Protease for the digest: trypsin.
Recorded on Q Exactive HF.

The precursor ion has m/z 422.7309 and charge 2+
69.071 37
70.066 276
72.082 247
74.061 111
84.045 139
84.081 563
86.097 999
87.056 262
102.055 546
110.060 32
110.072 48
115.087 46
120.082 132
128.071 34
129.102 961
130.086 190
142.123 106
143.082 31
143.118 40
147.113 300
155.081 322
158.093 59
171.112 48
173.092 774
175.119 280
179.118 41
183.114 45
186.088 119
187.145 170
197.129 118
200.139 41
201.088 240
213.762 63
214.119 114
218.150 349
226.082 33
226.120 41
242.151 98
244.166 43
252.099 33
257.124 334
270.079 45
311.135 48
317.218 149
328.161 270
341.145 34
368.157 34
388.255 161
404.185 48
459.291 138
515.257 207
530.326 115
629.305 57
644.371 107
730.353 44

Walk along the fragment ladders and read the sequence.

The 2+ precursor ion, m/z 422.7309, has neutral mass 843.447 Da.

y series from the C-terminal end, starting value H2O + H+ (19.018):
y1 147.113: +128.095 = K
y2 218.150: +71.037 = A
y3 317.218: +99.068 = V
y4 388.255: +71.037 = A
y5 459.291: +71.036 = A
y6 530.326: +71.035 = A
y7 644.371: +114.045 = N
Between the last y ion and the whole peptide (MH+): 200.08 = a gap that may be A + E (this step gives no order)

Sequence with mass gaps: <200.08>NAAAVAK.

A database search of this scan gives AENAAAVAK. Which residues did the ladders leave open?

AE accounts for the 200.08 gap (calc. 200.080).
The peptide's calculated mass is 843.445 Da.

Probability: 0.99
Fragment annotation:
72.082  immonium V
84.045  immonium E-H2O
84.081  immonium K-NH3
87.056  immonium N
102.055  immonium E
129.102  y1-H2O+
130.086  y1-NH3+
147.113  y1+
173.092  a2+
200.139  y2-H2O+
201.088  b2+
214.119  int AAA
218.150  y2+
242.151  int AAV
257.124  int NAA
317.218  y3+
328.161  int NAAA
368.157  b4-H2O+
388.255  y4+
459.291  y5+
530.326  y6+
644.371  y7+